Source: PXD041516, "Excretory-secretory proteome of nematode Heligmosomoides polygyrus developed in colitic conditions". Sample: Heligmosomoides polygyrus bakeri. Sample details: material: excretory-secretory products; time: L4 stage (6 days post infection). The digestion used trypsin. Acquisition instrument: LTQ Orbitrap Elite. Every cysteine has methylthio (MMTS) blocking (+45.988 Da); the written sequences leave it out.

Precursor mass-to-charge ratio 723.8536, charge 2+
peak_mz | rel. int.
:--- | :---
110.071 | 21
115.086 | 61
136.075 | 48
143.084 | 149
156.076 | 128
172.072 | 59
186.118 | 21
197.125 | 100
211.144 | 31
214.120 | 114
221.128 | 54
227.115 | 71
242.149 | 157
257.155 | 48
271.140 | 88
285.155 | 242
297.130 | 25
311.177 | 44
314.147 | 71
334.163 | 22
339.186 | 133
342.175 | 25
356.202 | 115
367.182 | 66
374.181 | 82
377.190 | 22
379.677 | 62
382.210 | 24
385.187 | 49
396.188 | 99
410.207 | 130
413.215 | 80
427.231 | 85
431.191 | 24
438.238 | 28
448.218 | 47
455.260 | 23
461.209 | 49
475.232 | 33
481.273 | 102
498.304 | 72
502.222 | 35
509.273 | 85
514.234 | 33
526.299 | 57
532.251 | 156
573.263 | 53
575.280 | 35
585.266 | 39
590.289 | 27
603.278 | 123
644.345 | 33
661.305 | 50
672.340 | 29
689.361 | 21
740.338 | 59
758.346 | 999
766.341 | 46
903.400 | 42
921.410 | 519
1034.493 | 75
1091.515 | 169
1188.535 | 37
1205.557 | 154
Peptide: AAVNGLYPEGTFAH, probability 0.99
Molecular formula: C66H95N17O20
Calculated mass: 1445.6939 Da
Precursor mass error: -0.9 ppm
Intensity explained: 70%
Cleavages seen: 10 of 13
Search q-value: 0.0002
Protein: Sushi domain-containing protein (HPBE_LOCUS2544, A0A183F8Q1)
Location: 33-46
Organism: Heligmosomoides polygyrus
Neutral mass: 1445.693 Da
Peptide ends: one end was not made by the enzyme
Order not shown by the fragments: A1-V3, P8-E9
Marked peaks: [(110.071, "imm. H"), (115.086, "a2"), (136.075, "imm. Y"), (156.076, "y1"), (172.072, "int. NG"), (214.120, "int. VN"), (227.115, "y2"), (242.149, "b3"), (271.140, "int. VNG"), (285.155, "int. AVN"), (342.175, "int. AVNG"), (374.181, "y3"), (379.677, "y7^2+"), (396.188, "b5-NH3"), (413.215, "b5"), (448.218, "int. NGLY"), (461.209, "y8^2+"), (475.232, "y4"), (498.304, "a6"), (509.273, "b6-NH3"), (526.299, "b6"), (532.251, "y5"), (603.278, "y11^2+"), (672.340, "b7-NH3"), (689.361, "b7"), (740.338, "y7-H2O"), (758.346, "y7"), (903.400, "y8-H2O"), (921.410, "y8"), (1034.493, "y9"), (1091.515, "y10"), (1188.535, "y11-NH3"), (1205.557, "y11")]